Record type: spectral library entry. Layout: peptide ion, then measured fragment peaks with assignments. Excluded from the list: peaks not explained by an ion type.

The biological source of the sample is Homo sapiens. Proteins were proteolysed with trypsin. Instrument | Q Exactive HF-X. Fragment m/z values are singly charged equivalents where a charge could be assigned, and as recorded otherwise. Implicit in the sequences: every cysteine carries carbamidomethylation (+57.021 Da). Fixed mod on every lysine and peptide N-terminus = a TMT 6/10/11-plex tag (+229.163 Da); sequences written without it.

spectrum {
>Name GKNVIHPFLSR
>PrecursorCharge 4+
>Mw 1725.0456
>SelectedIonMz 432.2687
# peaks
829.565|999 "a4"
857.560|909 "b4"
110.071|767 "imm. H"
758.492|563 "b3"
619.356|554 "y5"
522.303|508 "y4"
970.645|411 "b5"
375.235|292 "y3"
942.649|284 "a5"
175.119|182 "y1"
230.170|150 "tag ion"
245.127|137 "y2-NH3"
730.497|108 "a3"
1079.708|93 "a6"
1726.046|88 "p"
120.081|84 "imm. F"
1107.706|63 "b6"
358.210|63 "y3-NH3"
262.151|54 "y2"
644.448|52 "b2"
158.092|48 "y1-NH3"
371.240|48 "b3-NH3²⁺"
112.087|42 "imm. R-NH3"
756.413|33 "y6"
}
Chance of being right: 0.99

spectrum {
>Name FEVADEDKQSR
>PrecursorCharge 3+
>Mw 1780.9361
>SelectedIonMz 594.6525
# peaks
230.170|999 "tag ion"
747.467|720 "y4"
991.537|594 "y6"
175.119|418 "y1"
791.414|394 "b5"
506.281|312 "b2"
605.350|180 "b3"
1035.480|166 "b7"
1276.669|165 "y9"
262.151|130 "y2"
158.092|118 "y1-NH3"
377.239|111 "b1"
102.055|98 "imm. E"
676.386|96 "b4"
112.087|86 "imm. R-NH3"
349.243|80 "a1"
120.081|75 "imm. F"
245.124|67 "y2-NH3"
}
Chance of being right: 0.99

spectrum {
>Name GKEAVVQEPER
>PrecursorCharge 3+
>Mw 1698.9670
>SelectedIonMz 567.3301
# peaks
230.170|999 "tag ion"
1170.724|972 "b7"
943.597|958 "b5"
175.119|946 "y1"
1299.767|923 "b8"
401.214|798 "y3"
1042.665|765 "b6"
844.528|617 "b4"
915.602|392 "a5"
773.491|379 "b3"
384.187|367 "y3-NH3"
1271.771|211 "a8"
102.055|186 "imm. E"
757.382|173 "y6"
745.496|157 "a3"
816.535|154 "a4"
658.316|129 "y5"
856.452|116 "y7"
158.092|114 "y1-NH3"
}
Chance of being right: 0.99